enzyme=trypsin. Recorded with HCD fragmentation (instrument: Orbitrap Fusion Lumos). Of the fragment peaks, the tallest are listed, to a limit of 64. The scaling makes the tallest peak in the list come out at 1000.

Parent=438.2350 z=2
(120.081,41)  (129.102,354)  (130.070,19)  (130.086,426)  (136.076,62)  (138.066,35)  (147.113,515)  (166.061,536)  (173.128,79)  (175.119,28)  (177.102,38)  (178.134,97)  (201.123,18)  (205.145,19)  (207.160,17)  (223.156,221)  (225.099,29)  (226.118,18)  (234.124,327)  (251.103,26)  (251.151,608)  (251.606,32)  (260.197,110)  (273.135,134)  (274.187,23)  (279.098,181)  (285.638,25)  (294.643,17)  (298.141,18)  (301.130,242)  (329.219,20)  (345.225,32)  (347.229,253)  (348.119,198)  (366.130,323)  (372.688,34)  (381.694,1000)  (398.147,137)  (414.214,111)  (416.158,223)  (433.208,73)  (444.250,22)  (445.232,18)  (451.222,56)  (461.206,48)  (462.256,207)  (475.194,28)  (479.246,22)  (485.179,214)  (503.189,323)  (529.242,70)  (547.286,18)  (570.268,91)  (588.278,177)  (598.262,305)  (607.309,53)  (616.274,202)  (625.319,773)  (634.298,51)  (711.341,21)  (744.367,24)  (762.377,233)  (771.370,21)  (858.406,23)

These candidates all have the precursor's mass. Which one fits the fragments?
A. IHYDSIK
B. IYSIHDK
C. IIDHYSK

A, i.e. IHYDSIK.

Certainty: 99%
Matched peaks: y1-H2O at 129.102; y1-NH3 at 130.086; Imm-Y at 136.076; y1 at 147.113; internal-SI-CO at 173.128; internal-SI at 201.123; a2 at 223.156; internal-YD-CO at 251.103; b2 at 251.151; y2 at 260.197; internal-HY-CO at 273.135; internal-YD at 279.098; internal-HY at 301.130; y3-H2O at 329.219; y3 at 347.229; internal-YDS-H2O at 348.119; internal-YDS at 366.130; y6-H2O++ at 372.688; y6++ at 381.694; b3 at 414.214; internal-HYD at 416.158; y4-H2O at 444.250; y4-NH3 at 445.232; y4 at 462.256; internal-HYDS at 503.189; b4 at 529.242; a5 at 588.278; b5-H2O at 598.262; y5-H2O at 607.309; b5 at 616.274; y5 at 625.319; b6-H2O at 711.341; y6-H2O at 744.367; y6 at 762.377